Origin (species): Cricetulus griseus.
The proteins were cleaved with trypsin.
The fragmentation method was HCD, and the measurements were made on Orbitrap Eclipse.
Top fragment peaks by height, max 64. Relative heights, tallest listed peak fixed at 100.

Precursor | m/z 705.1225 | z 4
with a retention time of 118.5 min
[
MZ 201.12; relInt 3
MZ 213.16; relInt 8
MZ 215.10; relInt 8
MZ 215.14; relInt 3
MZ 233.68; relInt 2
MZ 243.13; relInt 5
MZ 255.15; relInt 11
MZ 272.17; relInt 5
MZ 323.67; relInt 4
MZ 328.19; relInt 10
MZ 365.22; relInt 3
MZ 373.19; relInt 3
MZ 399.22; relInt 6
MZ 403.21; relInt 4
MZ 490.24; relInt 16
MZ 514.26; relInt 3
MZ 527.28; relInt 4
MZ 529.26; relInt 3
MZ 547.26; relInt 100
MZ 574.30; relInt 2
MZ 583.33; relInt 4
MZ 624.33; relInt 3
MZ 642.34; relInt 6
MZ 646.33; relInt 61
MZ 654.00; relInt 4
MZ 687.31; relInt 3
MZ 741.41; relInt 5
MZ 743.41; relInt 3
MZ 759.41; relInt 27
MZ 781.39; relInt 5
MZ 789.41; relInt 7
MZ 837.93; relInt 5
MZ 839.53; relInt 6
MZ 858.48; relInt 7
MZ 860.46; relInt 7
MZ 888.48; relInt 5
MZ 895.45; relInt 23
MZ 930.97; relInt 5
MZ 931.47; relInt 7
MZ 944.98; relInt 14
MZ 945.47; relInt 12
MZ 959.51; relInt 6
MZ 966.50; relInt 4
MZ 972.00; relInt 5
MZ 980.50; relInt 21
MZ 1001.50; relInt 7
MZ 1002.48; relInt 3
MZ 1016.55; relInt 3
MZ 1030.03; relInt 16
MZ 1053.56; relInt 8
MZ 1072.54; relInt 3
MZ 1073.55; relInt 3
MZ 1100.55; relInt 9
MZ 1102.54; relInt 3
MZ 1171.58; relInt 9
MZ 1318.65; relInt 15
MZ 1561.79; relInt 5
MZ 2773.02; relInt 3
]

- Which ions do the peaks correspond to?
  213.16	internal VI
215.10	b2+
255.15	y2-NH3+
272.17	y2+
323.67	y6++
328.19	b3+
399.22	b4+
403.21	y3+
490.24	y4+
529.26	y5-H2O+
547.26	y5+
646.33	y6+
654.00	b18+++
741.41	y7-H2O+
759.41	y7+
781.39	b14++
837.93	b15++
858.48	y8+
895.45	b16++
944.98	b17++
980.50	b18++
1030.03	b19++
1100.55	b10+
1171.58	b11+
1318.65	b12+
1561.79	b14+

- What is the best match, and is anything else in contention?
  DVIATDKEEVAFKDLDVAVLVGSMPR (confidence 0.99)

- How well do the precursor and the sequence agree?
  Against the calculated m/z of 705.1230, the error is -0.7 ppm.